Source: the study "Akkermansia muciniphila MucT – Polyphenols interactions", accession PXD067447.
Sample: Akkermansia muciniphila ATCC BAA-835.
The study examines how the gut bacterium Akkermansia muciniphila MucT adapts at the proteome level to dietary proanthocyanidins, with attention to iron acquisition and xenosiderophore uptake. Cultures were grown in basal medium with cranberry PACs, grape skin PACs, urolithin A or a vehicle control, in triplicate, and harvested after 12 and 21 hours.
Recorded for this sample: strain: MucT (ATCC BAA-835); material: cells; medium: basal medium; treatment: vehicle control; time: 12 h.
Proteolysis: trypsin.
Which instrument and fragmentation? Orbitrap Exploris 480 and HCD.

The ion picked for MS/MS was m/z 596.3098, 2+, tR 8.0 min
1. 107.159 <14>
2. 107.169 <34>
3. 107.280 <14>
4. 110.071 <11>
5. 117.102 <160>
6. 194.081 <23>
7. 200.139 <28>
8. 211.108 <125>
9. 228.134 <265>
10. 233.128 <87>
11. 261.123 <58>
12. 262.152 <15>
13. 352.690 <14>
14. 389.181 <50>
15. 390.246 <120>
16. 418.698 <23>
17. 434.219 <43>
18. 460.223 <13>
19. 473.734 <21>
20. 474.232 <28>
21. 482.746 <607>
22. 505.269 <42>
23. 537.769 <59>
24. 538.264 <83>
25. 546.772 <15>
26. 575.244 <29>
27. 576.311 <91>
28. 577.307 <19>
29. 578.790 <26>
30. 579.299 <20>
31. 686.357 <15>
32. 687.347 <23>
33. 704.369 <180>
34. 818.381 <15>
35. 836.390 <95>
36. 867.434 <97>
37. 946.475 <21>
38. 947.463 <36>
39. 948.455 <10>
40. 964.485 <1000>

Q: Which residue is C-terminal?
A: K (lysine).

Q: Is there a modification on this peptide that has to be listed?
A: No modifications to list.

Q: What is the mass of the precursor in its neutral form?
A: First m/z − 1.00728, then × 2: 1190.605 Da.

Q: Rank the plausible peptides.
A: {"VQPYQADSRK": "99%"}

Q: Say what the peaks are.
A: 200.139: a2; 211.108: b2-17; 228.134: b2; 233.128: int(PY-28); 261.123: int(PY); 352.690: y6(2+); 389.181: int(QPY); 390.246: y3; 434.219: y7(2+); 460.223: int(PYQA); 473.734: y8-18(2+); 474.232: y8-17(2+); 482.746: y8(2+); 505.269: y4; 537.769: y9-18(2+); 538.264: y9-17(2+); 546.772: y9(2+); 575.244: int(PYQAD); 576.311: y5; 686.357: y6-18; 687.347: b6; 704.369: y6; 867.434: y7; 946.475: y8-18; 947.463: y8-17; 964.485: y8

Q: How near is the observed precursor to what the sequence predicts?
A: Using the theoretical m/z of 596.3095, one obtains an error of +0.6 ppm.

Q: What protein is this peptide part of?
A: Peptidase M16 domain protein (Amuc_0576, B2UPD6), residues 465 to 474.

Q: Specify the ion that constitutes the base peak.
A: The peak at m/z 964.485 is the ion y8, which here means the last 8 residues (PYQADSRK), charge 1+.

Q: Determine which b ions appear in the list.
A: b2 and b6.